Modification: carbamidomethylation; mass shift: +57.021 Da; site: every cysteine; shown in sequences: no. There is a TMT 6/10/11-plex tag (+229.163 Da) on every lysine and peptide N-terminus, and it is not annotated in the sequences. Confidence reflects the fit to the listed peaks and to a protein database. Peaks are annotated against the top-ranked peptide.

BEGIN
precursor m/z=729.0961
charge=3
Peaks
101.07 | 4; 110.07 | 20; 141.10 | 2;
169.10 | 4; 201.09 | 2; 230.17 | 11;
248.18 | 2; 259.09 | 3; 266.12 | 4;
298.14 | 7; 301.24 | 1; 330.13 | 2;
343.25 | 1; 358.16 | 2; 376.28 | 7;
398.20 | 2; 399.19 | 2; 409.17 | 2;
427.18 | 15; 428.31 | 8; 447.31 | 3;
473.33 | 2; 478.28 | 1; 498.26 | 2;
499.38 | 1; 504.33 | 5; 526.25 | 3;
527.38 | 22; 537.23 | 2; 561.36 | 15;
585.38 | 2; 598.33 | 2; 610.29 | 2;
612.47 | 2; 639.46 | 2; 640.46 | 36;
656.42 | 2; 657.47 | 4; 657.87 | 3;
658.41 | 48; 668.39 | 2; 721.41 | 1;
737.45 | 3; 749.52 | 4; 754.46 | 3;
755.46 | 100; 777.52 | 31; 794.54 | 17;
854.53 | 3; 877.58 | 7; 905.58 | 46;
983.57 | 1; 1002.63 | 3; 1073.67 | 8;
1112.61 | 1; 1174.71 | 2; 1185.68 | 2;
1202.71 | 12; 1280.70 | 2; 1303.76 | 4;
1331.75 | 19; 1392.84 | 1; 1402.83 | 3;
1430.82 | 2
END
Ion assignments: y1 +K (376.28), y2 +A (447.31), y3 +G (504.33), y4 +G (561.36), y5 +P (658.41), y6 +P (755.46), y7 +V (854.53), y8 +E (983.57), y9 +E (1112.61), y11 +PA (1280.70), b2 +VV (428.31), b3 +V (527.38), b4 +I (640.46), b5 +H (777.52), b6 +Q (905.58), b7 +P (1002.63), b8 +A (1073.67), b9 +E (1202.71), b10 +E (1331.75), b11 +V (1430.82), b9-17 (1185.68), b10-17^2 (657.87), a1 (301.24), a3 (499.38), a4 (612.47), a5 (749.52), a6 (877.58), a9 (1174.71), a10 (1303.76), a11 (1402.83), int PA-28 (141.10), int PA (169.10), int AE (201.09), int EE (259.09), int HQ (266.12), int PAE (298.14), int AEE (330.13), int EEV (358.16), int PAEE (427.18), int VIHQ (478.28), int PAEEV (526.25), Imm-Q (101.07), Imm-H (110.07), tag ion (230.17)
Proposed sequence: VVVIHQPAEEVPPGGAK
Confidence: secure
Could also be: none
PTMs: only the fixed ones
Elemental formula: C94[13C]8H167N23[15N]2O27
Calculated monoisotopic mass: 2184.2672 Da
Precursor neutral mass: 2184.266 Da
Order taken from the database: V1-V2

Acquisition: The sample under study is from Staphylococcus aureus. Recorded for this sample: tmt mix: ticagrelor doses and temperatures (2D thermal proteome profiling). Enzyme used for proteolysis: trypsin. Which instrument? Q Exactive.